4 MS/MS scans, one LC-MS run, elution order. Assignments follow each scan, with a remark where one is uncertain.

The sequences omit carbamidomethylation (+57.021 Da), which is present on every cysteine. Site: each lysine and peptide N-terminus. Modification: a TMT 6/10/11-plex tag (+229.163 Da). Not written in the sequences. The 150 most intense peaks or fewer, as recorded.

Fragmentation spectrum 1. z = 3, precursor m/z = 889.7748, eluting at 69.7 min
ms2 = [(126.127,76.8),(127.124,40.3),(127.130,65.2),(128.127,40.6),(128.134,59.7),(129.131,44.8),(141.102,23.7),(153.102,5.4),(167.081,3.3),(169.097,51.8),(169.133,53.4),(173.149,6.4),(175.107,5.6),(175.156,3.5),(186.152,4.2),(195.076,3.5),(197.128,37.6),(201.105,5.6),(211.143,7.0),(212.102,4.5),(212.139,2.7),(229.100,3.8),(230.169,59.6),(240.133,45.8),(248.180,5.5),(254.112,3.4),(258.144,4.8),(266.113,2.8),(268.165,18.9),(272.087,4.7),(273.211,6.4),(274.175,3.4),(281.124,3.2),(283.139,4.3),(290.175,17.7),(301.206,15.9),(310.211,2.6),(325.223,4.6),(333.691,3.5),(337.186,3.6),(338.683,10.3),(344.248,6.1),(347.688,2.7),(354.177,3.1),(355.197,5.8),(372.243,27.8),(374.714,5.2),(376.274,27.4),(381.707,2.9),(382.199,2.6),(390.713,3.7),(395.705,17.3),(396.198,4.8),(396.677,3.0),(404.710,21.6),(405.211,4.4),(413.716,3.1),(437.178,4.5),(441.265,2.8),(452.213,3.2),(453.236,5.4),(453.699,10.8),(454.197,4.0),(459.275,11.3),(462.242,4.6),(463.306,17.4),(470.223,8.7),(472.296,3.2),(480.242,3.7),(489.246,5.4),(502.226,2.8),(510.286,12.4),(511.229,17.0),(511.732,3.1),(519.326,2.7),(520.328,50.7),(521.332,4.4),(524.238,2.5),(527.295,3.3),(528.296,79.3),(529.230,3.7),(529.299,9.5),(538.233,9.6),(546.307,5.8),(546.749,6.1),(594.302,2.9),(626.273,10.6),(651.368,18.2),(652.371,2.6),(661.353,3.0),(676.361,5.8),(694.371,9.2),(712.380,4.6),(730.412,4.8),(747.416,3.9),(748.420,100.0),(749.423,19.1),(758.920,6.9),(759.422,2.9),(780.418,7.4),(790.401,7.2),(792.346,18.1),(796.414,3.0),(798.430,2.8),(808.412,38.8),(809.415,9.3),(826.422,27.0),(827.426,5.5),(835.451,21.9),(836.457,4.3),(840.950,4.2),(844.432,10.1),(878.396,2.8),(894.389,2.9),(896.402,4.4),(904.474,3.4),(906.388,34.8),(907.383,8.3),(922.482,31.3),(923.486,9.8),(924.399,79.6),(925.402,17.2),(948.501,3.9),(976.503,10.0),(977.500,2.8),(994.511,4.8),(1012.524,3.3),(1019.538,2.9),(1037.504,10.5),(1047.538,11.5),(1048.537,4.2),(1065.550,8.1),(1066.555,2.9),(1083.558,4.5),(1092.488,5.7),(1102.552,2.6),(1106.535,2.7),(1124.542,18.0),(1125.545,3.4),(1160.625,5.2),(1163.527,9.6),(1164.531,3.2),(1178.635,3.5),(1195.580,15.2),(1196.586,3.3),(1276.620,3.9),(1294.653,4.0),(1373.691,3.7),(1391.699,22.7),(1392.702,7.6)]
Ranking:
1. AASS[Phospho]PSNPAALPVASDSSPMGSK (secure, 98%)
Explained intensity: 77%
Species: Homo sapiens
Order not shown by the fragments: P5-N7, P8-A9
Matched peaks: 126.127: reporter ion | 127.124: reporter ion | 127.130: reporter ion | 128.127: reporter ion | 128.134: reporter ion | 129.131: reporter ion | 141.102: internal-PA-CO | 169.097: internal-PA | 169.133: internal-PV-CO | 197.128: internal-PV | 201.105: internal-PM-CO | 211.143: internal-LP | 212.102: internal-NP | 229.100: internal-PM | 230.169: cleaved tag | 240.133: internal-PAA | 258.144: internal-VAS | 268.165: internal-PVA | 273.211: a(1) | 283.139: internal-NPA | 301.206: b(1) | 310.211: internal-LPV | 344.248: a(2) | 354.177: internal-NPAA | 355.197: internal-PVAS | 372.243: b(2) | 374.714: y(5)++ | 376.274: y(1) | 441.265: b(3)-H2O | 453.236: y(7)-NH3++ | 459.275: b(3) | 463.306: y(2) | 470.223: internal-PVASD | 520.328: y(3) | 521.332: y(3) isotope | 528.296: b(4)-H3PO4 | 529.299: b(4)-H3PO4 isotope | 626.273: b(4) | 651.368: y(4) | 652.371: y(4) isotope | 712.380: b(6)-H3PO4 | 730.412: y(5)-H2O | 748.420: y(5) | 749.423: y(5) isotope | 792.346: b(6)-H2O | 826.422: b(7)-H3PO4 | 827.426: b(7)-H3PO4 isotope | 835.451: y(6) | 836.457: y(6) isotope | 896.402: a(7) | 904.474: y(7)-H2O | 906.388: b(7)-H2O | 922.482: y(7) | 923.486: y(7) isotope | 924.399: b(7) | 925.402: b(7) isotope | 994.511: b(9)-H3PO4 | 1012.524: y(19)-H2O++ | 1037.504: y(8) | 1065.550: b(10)-H3PO4 | 1066.555: b(10)-H3PO4 isotope | 1092.488: b(9) | 1106.535: y(9)-H2O | 1124.542: y(9) | 1125.545: y(9) isotope | 1163.527: b(10) | 1164.531: b(10) isotope | 1178.635: b(11)-H3PO4 | 1195.580: y(10) | 1196.586: y(10) isotope | 1276.620: b(11) | 1294.653: y(11) | 1373.691: y(12)-H2O | 1391.699: y(12) | 1392.702: y(12) isotope

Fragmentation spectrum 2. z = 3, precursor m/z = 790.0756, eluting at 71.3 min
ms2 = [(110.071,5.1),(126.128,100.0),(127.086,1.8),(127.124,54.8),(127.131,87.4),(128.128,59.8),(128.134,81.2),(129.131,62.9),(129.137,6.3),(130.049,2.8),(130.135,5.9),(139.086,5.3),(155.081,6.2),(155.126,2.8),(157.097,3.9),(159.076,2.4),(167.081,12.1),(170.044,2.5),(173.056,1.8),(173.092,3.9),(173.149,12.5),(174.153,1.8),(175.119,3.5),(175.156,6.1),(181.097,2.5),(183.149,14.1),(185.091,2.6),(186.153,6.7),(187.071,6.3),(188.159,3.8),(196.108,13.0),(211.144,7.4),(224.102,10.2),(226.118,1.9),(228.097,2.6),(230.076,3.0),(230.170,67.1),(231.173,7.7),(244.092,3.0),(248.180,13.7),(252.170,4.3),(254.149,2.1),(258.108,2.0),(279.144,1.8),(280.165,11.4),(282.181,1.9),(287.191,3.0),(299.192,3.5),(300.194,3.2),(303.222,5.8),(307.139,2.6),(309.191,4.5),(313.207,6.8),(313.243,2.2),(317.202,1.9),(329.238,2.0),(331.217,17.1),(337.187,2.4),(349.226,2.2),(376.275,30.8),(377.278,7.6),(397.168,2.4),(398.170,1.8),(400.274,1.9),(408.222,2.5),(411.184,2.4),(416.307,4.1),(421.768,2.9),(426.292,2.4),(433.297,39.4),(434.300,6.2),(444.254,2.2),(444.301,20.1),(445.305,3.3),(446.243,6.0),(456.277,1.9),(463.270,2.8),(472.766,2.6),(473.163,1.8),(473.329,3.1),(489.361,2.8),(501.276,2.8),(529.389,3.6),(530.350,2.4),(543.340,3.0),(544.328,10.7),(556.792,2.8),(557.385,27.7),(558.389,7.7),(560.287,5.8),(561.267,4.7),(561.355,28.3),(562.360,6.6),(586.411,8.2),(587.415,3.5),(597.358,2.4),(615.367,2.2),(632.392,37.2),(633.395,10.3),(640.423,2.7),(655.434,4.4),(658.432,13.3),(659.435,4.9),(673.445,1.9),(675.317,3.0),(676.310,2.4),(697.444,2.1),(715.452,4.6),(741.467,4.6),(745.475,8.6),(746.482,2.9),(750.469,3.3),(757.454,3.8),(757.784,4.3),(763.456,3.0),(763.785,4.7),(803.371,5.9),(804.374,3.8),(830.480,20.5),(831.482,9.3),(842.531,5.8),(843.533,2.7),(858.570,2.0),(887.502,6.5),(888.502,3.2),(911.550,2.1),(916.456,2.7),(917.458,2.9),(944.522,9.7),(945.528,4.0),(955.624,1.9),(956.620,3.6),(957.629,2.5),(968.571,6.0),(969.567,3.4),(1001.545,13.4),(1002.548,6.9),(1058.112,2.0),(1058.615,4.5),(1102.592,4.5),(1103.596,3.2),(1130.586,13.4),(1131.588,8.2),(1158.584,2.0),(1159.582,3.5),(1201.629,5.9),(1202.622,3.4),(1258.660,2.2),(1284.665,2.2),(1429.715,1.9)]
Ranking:
1. TLLTGDGGGEATGS[Phospho]PLAQGK (probable, 95%)
Explained intensity: 77%
Species: Homo sapiens
Order not shown by the fragments: T12-S14
Matched peaks: 126.128: reporter ion | 127.124: reporter ion | 127.131: reporter ion | 128.128: reporter ion | 128.134: reporter ion | 129.131: reporter ion | 129.137: reporter ion | 130.135: reporter ion | 155.081: internal-AT-H2O | 159.076: internal-TG | 173.056: internal-GD | 173.092: internal-AT | 183.149: internal-PL-CO | 187.071: internal-GE | 211.144: internal-PL | 230.076: internal-GDG | 230.170: cleaved tag | 231.173: cleaved tag isotope | 244.092: internal-GGE | 258.108: internal-GEA | 282.181: internal-PLA | 303.222: a(1) | 331.217: b(1) | 376.275: y(1) | 377.278: y(1) isotope | 416.307: a(2) | 421.768: y(6)++ | 426.292: b(2)-H2O | 433.297: y(2) | 434.300: y(2) isotope | 444.301: b(2) | 445.305: b(2) isotope | 456.277: y(7)-H3PO4++ | 529.389: a(3) | 543.340: y(3)-H2O | 544.328: y(3)-NH3 | 557.385: b(3) | 558.389: b(3) isotope | 561.355: y(3) | 562.360: y(3) isotope | 615.367: y(4)-NH3 | 632.392: y(4) | 633.395: y(4) isotope | 640.423: b(4)-H2O | 658.432: b(4) | 659.435: b(4) isotope | 697.444: b(5)-H2O | 715.452: b(5) | 745.475: y(5) | 746.482: y(5) isotope | 830.480: b(6) | 831.482: b(6) isotope | 842.531: y(6) | 843.533: y(6) isotope | 887.502: b(7) | 888.502: b(7) isotope | 911.550: y(7)-H3PO4 | 944.522: b(8) | 945.528: b(8) isotope | 968.571: y(8)-H3PO4 | 969.567: y(8)-H3PO4 isotope | 1001.545: b(9) | 1002.548: b(9) isotope | 1102.592: a(10) | 1103.596: a(10) isotope | 1130.586: b(10) | 1131.588: b(10) isotope | 1201.629: b(11) | 1202.622: b(11) isotope | 1284.665: b(12)-H2O

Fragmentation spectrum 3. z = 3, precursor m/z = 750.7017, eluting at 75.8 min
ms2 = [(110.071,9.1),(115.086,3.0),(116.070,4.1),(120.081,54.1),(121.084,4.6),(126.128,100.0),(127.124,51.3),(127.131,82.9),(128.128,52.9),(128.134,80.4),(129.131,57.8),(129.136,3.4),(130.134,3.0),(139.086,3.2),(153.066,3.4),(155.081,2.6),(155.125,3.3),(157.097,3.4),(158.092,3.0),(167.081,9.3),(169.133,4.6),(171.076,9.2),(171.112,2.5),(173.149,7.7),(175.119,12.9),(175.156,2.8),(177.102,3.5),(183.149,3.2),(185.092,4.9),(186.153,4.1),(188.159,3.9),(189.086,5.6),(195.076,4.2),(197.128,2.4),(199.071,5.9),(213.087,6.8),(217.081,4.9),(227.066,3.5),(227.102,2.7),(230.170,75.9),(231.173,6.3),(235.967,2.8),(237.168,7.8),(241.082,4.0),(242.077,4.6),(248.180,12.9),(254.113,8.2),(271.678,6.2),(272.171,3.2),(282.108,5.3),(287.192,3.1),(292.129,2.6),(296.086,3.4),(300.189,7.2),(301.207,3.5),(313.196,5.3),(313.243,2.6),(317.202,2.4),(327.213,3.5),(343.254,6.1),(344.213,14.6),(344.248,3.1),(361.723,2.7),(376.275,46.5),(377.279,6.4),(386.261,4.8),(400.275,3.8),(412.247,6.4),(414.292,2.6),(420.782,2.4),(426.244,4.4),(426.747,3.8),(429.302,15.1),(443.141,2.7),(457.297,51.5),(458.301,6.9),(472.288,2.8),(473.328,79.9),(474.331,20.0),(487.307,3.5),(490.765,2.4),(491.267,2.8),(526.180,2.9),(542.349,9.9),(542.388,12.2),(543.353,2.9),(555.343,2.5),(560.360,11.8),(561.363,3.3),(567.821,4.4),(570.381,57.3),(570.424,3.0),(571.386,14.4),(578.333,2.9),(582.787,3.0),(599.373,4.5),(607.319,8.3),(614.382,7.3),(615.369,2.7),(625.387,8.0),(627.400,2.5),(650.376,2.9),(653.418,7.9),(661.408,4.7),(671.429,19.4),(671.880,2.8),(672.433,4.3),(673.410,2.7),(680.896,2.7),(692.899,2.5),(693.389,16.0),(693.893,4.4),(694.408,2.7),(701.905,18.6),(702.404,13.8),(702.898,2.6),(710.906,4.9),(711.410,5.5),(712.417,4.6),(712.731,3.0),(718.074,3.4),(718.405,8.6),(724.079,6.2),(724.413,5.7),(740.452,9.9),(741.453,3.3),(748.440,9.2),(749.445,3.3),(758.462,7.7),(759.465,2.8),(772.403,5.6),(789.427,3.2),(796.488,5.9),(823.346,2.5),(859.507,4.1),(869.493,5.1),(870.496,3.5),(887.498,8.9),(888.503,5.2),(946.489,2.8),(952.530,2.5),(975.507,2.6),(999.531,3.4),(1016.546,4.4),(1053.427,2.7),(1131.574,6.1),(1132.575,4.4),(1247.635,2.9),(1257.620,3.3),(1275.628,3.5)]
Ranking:
1. GGLLTSEEDS[Phospho]GFSTSPK (favoured, 75%)
2. GGLLTSEEDSGFS[Phospho]TSPK (outside chance, 20%)
Too few site-determining ions to place the modification firmly.
Species: Homo sapiens
Matched peaks for the leading candidate: 120.081: imm(F) | 121.084: imm(F) isotope | 126.128: reporter ion | 127.124: reporter ion | 127.131: reporter ion | 128.128: reporter ion | 128.134: reporter ion | 129.131: reporter ion | 129.136: reporter ion | 130.134: reporter ion | 157.097: internal-SP-CO | 167.081: internal-SP-H2O | 171.076: internal-TS-H2O | 171.112: internal-GL | 185.092: internal-SP | 189.086: internal-TS | 199.071: internal-SE-H2O | 217.081: internal-SE | 230.170: cleaved tag | 231.173: cleaved tag isotope | 237.168: y(2)++ | 271.678: y(3)-H2O++ | 272.171: y(3)-NH3++ | 287.192: b(1) | 292.129: internal-GFS | 344.213: b(2) | 376.275: y(1) | 377.279: y(1) isotope | 429.302: a(3) | 457.297: b(3) | 458.301: b(3) isotope | 473.328: y(2) | 474.331: y(2) isotope | 542.349: y(3)-H2O | 542.388: a(4) | 543.353: y(3)-H2O isotope | 560.360: y(3) | 561.363: y(3) isotope | 570.381: b(4) | 571.386: b(4) isotope | 653.418: b(5)-H2O | 661.408: y(4) | 671.429: b(5) | 672.433: b(5) isotope | 740.452: b(6)-H2O | 741.453: b(6)-H2O isotope | 748.440: y(5) | 749.445: y(5) isotope | 758.462: b(6) | 759.465: b(6) isotope | 859.507: a(7) | 869.493: b(7)-H2O | 870.496: b(7)-H2O isotope | 887.498: b(7) | 888.503: b(7) isotope | 952.530: y(7) | 1016.546: b(8) | 1131.574: b(9) | 1132.575: b(9) isotope | 1257.620: b(11)-H3PO4

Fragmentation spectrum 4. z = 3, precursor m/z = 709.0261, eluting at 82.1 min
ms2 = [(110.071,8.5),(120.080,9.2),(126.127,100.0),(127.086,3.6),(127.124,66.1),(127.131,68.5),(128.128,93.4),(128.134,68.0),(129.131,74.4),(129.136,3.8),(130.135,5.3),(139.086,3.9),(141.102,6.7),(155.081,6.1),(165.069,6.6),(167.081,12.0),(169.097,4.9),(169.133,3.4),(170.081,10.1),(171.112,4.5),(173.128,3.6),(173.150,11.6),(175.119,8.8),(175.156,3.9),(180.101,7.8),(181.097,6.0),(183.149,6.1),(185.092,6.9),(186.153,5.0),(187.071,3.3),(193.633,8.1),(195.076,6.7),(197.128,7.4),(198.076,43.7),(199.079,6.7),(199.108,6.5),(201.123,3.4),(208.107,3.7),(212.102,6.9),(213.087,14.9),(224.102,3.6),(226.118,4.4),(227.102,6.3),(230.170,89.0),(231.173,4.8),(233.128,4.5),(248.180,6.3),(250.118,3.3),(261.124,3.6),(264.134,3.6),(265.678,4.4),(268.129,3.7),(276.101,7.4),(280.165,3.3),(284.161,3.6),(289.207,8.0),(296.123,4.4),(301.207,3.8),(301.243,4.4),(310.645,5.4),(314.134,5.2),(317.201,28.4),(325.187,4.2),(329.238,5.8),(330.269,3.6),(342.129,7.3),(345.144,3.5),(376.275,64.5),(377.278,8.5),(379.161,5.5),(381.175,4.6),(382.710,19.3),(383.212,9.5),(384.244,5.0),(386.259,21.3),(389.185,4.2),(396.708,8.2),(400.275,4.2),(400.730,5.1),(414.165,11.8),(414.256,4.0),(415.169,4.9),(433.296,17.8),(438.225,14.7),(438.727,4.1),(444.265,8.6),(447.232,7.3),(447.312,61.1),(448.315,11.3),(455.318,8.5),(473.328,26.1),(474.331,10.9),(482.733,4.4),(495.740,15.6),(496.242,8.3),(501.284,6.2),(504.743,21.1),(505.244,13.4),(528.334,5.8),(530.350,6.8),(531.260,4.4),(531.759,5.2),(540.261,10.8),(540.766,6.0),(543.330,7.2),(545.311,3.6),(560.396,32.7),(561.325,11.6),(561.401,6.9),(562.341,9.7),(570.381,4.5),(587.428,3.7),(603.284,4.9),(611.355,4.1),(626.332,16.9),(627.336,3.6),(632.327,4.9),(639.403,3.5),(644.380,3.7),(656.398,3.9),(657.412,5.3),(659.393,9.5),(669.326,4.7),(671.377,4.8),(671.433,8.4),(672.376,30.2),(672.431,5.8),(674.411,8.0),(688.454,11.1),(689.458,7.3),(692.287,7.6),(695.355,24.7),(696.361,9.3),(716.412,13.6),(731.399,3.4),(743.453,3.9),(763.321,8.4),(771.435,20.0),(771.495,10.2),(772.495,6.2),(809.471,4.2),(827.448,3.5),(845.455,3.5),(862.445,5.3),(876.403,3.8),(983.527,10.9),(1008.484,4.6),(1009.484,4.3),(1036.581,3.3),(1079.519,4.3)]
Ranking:
1. SPPDS[Phospho]PTDALM[Oxidation]QLAK (secure, 98%)
Explained intensity: 53%
Species: Homo sapiens
Order not shown by the fragments: P3-D4, S5-M11
Matched peaks: 126.127: reporter ion | 127.124: reporter ion | 127.131: reporter ion | 128.128: reporter ion | 128.134: reporter ion | 129.131: reporter ion | 129.136: reporter ion | 130.135: reporter ion | 230.170: cleaved tag | 231.173: cleaved tag isotope | 289.207: a(1) | 296.123: internal-PTD-H2O | 314.134: internal-PTD | 317.201: b(1) | 376.275: y(1) | 377.278: y(1) isotope | 386.259: a(2) | 389.185: internal-LM[Oxidation]Q | 414.256: b(2) | 447.312: y(2) | 448.315: y(2) isotope | 560.396: y(3) | 561.401: y(3) isotope | 626.332: b(4) | 627.336: b(4) isotope | 671.433: y(4)-NH3 | 672.431: y(4)-NH3 isotope | 688.454: y(4) | 689.458: y(4) isotope | 695.355: b(5)-H3PO4 | 696.361: b(5)-H3PO4 isotope | 771.495: y(5)-CH4SO | 772.495: y(5)-CH4SO isotope | 1008.484: b(8)-H3PO4 | 1009.484: b(8)-H3PO4 isotope | 1079.519: b(9)-H3PO4
Looks chimeric with: VDVEVPDVSLEGPEGK, charge 3, m/z 709.72; its peaks: 433.296: y(2) | 444.265: b(2) | 543.330: b(3) | 562.341: y(3) | 659.393: y(4) | 672.376: b(4) | 716.412: y(5) | 845.455: y(6) | 983.527: b(7)

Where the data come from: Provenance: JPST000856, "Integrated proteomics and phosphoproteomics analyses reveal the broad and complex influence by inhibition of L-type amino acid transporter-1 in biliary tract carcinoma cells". The origin of the sample is Homo sapiens. Conditions of this sample: strain: HuCCT1; material: biliary tract cancer cells; extract: IMAC phosphopeptide enrichment. Protease: trypsin. Tandem mass spectra were obtained on Q Exactive.